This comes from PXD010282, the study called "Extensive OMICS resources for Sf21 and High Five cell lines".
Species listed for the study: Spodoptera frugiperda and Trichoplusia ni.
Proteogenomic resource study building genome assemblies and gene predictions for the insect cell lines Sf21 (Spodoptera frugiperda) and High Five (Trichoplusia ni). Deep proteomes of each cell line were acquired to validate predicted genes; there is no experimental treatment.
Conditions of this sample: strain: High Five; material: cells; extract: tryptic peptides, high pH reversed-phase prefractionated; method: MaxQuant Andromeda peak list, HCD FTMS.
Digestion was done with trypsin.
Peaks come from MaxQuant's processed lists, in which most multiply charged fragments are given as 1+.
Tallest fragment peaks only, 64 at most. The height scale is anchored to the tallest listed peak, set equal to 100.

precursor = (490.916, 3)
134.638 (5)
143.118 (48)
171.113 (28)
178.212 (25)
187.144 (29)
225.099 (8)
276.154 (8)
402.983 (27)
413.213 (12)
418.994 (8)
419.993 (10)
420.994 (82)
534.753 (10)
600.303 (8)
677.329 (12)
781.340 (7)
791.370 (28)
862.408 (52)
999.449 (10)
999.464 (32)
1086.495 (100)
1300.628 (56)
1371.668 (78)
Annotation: y2 +EK 276.154 | y3 +H 413.213 | y6 +TNY 791.370 | y7 +A 862.408 | y8 +H 999.464 | y9 +S 1086.495 | y11 +TI 1300.628 | y12 +A 1371.668 | b2 +VA 171.113 | y9-18^2 534.753 | y12-18^2 677.329 | a2 143.118 | SH internal 225.099
Match: VATISHATNYHEK, firm
Mods: none | Formula: C64H99N19O21 | Share of listed intensity explained: 69% | Backbone bonds with an ion: 8 of 12 | Observed mass: 1469.726 Da